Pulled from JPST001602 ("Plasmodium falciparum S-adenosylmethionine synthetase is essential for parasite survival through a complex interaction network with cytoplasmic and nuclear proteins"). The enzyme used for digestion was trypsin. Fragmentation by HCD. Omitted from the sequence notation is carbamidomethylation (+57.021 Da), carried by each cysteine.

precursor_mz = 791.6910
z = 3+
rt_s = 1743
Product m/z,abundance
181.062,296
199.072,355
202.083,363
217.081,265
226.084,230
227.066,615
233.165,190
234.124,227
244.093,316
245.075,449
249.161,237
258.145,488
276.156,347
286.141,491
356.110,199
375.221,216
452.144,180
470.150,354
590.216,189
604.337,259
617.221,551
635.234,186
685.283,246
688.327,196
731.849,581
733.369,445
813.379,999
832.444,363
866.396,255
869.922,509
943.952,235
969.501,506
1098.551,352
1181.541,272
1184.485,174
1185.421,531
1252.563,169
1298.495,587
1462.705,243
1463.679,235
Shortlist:
1) EDENFIYSNYEHVETQVEK (near certain)
Modified residues: none | Elemental formula: C104H149N25O39 | Error: +2.8 ppm | Explained intensity: 65% | Backbone bonds with an ion: 12 of 18 | Neutral mass: 2372.051 Da | Residues the ladder does not order: E1-D2, E3-F5, N9-Y10, T15-Q16, E18-K19
Fragment matches: int(SN) at 202.083; a2 at 217.081; int(EN-H2O) at 226.084; b2-H2O at 227.066; int(EN) at 244.093; b2 at 245.075; y2-H2O at 258.145; y2 at 276.156; b3-H2O at 356.110; y3 at 375.221; b4-H2O at 470.150; y5 at 604.337; b5-H2O at 617.221; b5 at 635.234; y11++ at 688.327; y12++ at 731.849; y6 at 733.369; y13++ at 813.379; y7 at 832.444; y14++ at 869.922; y8 at 969.501; y9 at 1098.551; y12 at 1462.705